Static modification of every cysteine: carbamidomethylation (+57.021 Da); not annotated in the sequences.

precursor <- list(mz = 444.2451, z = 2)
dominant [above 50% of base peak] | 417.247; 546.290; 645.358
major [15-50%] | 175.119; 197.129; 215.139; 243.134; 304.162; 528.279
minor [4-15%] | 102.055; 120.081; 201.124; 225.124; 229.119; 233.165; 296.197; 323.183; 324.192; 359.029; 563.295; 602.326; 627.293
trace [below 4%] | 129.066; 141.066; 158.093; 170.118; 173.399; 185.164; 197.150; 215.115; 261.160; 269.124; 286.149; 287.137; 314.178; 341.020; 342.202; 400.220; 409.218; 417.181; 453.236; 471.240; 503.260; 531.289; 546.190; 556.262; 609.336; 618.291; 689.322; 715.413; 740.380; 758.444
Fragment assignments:
175.119: y_1
304.162: y_2
417.247: y_3
546.290: y_4
645.358: y_5
323.183: y_5^2
758.444: y_6
243.134: b_2
342.202: b_3
158.093: y_1-NH3
286.149: y_2-H2O
287.137: y_2-NH3
400.220: y_3-NH3
528.279: y_4-H2O
314.178: y_5-H2O^2
225.124: b_2-H2O
324.192: b_3-H2O
453.236: b_4-H2O
102.055: a_1
215.139: a_2
201.124: VE-CO internal
229.119: VE internal
Plausible peptides:
  ELVELER | very strong
Precursor mass error: -0.4 ppm | Backbone bonds with an ion: 6 of 6 | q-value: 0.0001 | From protein: DNA ligase (ligA, A0A0D8FYL9) | Residues: 38-44 | Organism: Ferrimicrobium acidiphilum | Precursor neutral mass: 886.476 Da | Residues the ladder does not order: none

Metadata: Derived from Ferrimicrobium acidiphilum DSM 19497. The study asks which respiratory proteins let the acidophilic actinobacterium Ferrimicrobium acidiphilum oxidise extracellular ferrous iron, combining in situ absorbance kinetics on intact cells with genomic and proteomic analysis. For the proteome, a single cell pellet was digested and fractionated offline into 12 fractions, each analysed by LC-MS/MS. Recorded for this sample: run type: fraction series; strain: DSM 19497; material: cells; fraction: basic reverse phase fraction 02. Peptides were produced with trypsin as the protease. Spectra were acquired by HCD fragmentation; the instrument was Orbitrap Fusion.